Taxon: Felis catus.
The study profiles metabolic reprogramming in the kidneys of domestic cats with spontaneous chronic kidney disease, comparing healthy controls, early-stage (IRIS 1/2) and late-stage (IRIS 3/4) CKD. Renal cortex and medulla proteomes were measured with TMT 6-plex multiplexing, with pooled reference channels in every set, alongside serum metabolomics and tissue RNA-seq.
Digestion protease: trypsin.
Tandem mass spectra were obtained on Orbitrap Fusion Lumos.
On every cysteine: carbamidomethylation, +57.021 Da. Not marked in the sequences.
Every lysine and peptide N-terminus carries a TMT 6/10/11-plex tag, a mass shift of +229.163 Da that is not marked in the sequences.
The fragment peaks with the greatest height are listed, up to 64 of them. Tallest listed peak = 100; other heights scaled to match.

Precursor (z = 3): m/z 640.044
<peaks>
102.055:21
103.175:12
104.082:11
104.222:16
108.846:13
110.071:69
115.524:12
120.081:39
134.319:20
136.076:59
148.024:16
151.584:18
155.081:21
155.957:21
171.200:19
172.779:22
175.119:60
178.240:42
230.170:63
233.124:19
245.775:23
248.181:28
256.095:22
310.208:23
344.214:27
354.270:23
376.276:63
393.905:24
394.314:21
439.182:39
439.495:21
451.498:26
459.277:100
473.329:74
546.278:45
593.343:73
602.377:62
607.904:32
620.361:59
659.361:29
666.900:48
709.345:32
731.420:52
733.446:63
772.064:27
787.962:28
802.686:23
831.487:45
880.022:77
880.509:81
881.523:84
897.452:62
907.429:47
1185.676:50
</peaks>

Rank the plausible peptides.
NLYLPGLSPDKSR (0.99)

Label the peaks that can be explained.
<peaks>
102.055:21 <none>
103.175:12 <none>
104.082:11 <none>
104.222:16 <none>
108.846:13 <none>
110.071:69 <none>
115.524:12 <none>
120.081:39 <none>
134.319:20 <none>
136.076:59 <Y immonium>
148.024:16 <none>
151.584:18 <none>
155.081:21 <none>
155.957:21 <none>
171.200:19 <none>
172.779:22 <none>
175.119:60 <y1>
178.240:42 <none>
230.170:63 <whole tag>
233.124:19 <none>
245.775:23 <none>
248.181:28 <none>
256.095:22 <none>
310.208:23 <y3^2>
344.214:27 <b1>
354.270:23 <none>
376.276:63 <none>
393.905:24 <none>
394.314:21 <none>
439.182:39 <none>
439.495:21 <none>
451.498:26 <none>
459.277:100 <none>
473.329:74 <none>
546.278:45 <none>
593.343:73 <y9^2>
602.377:62 <y3-NH3>
607.904:32 <none>
620.361:59 <b3>
659.361:29 <none>
666.900:48 <none>
709.345:32 <none>
731.420:52 <y11^2>
733.446:63 <b4>
772.064:27 <none>
787.962:28 <y12^2>
802.686:23 <none>
831.487:45 <y5>
880.022:77 <none>
880.509:81 <none>
881.523:84 <none>
897.452:62 <none>
907.429:47 <none>
1185.676:50 <y9>
</peaks>